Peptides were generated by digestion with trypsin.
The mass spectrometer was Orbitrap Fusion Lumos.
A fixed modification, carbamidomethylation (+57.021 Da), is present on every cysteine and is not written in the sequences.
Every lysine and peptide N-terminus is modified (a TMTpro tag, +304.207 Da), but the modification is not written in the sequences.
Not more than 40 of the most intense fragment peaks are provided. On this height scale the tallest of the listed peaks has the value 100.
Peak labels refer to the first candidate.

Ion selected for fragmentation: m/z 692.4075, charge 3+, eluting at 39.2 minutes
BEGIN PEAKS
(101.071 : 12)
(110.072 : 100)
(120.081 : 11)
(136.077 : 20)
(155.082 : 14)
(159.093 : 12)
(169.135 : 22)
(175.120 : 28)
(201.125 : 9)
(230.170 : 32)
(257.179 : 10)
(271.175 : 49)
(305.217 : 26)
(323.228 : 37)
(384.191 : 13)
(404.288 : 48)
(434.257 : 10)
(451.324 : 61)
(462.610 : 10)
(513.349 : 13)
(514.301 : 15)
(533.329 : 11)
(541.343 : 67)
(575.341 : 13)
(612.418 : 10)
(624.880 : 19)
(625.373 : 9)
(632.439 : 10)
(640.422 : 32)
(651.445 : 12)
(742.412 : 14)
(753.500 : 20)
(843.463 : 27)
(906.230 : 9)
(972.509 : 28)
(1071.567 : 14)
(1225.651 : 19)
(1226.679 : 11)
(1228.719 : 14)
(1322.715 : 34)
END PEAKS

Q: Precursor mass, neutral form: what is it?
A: It is 2074.201 Da, since (m/z − 1.00728) × 3 gives that value.

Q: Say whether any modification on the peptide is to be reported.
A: None to report.

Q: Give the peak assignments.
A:
* 175.12 = y1 +R
* 514.30 = y4 +LPE
* 742.41 = y6 +VE
* 843.46 = y7 +T
* 972.51 = y8 +E
* 1071.57 = y9 +V
* 1225.65 = y11 +GP
* 1322.72 = y12 +P
* 404.29 = b1 +V
* 541.34 = b2 +H
* 271.18 = b2 2+
* 640.42 = b3 +V
* 753.50 = b4 +L
* 384.19 = y3-NH3
* 513.35 = a2
* 612.42 = a3
* 155.08 = int(PG)
* 201.13 = int(TV)
* 110.07 = imm. H
* 305.22 = cleaved tag

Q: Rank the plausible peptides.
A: VHVLPGPVETVELPER [0.90]

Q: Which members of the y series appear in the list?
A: y1, y4, y6, y7, y8, y9, y11 and y12.

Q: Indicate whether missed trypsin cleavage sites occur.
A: Zero.

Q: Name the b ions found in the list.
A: b1, b2, b3 and b4.

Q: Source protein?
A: Protein arginine N-methyltransferase 6 (Prmt6, Q6NZB1), residues 136 to 151.